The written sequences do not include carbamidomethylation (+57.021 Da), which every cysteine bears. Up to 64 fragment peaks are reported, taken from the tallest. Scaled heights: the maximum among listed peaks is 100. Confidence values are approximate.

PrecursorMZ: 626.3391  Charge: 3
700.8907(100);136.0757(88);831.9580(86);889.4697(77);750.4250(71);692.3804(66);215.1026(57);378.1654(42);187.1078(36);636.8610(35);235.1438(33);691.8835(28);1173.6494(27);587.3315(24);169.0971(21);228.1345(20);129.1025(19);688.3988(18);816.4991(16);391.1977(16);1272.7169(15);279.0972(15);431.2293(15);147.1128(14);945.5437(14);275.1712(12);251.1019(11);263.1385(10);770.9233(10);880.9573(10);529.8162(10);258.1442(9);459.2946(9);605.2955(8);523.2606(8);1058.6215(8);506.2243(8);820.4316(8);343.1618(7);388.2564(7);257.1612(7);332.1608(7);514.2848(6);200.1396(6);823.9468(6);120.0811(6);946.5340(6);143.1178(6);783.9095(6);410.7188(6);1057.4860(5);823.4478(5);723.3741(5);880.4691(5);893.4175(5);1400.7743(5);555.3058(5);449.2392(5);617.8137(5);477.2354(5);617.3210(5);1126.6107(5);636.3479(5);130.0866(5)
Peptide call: VDYVQVDLEKTQALQK [very strong]
Theoretical neutral mass: 1875.9942 Da | Precursor error: +0.7 ppm | Explained intensity: 88%
Marked peaks: 147.1128: y1; 275.1712: y2; 388.2564: y3; 459.2946: y4; 688.3988: y6; 816.4991: y7; 945.5437: y8; 1058.6215: y9; 529.8162: y9++; 1173.6494: y10; 587.3315: y10++; 1272.7169: y11; 636.8610: y11++; 1400.7743: y12; 700.8907: y12++; 750.4250: y13++; 831.9580: y14++; 889.4697: y15++; 215.1026: b2; 378.1654: b3; 477.2354: b4; 605.2955: b5; 129.1025: y1-H2O; 130.0866: y1-NH3; 257.1612: y2-H2O; 258.1442: y2-NH3; 691.8835: y12-H2O++; 692.3804: y12-NH3++; 823.4478: y14-NH3++; 880.4691: y15-H2O++; 880.9573: y15-NH3++; 187.1078: a2; 449.2392: a4; 200.1396: internal VQ-CO; 228.1345: internal VQ; 235.1438: internal YV-CO; 251.1019: internal DY-CO; 263.1385: internal YV; 279.0972: internal DY; 343.1618: internal QVD; 391.1977: internal YVQ; 506.2243: internal DYVQ; 136.0757: imm Y; 823.9468: y14-NH3++ 13C

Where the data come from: The sample: run type: standard. Dissociation method: HCD. Sample: chemically synthesised peptides.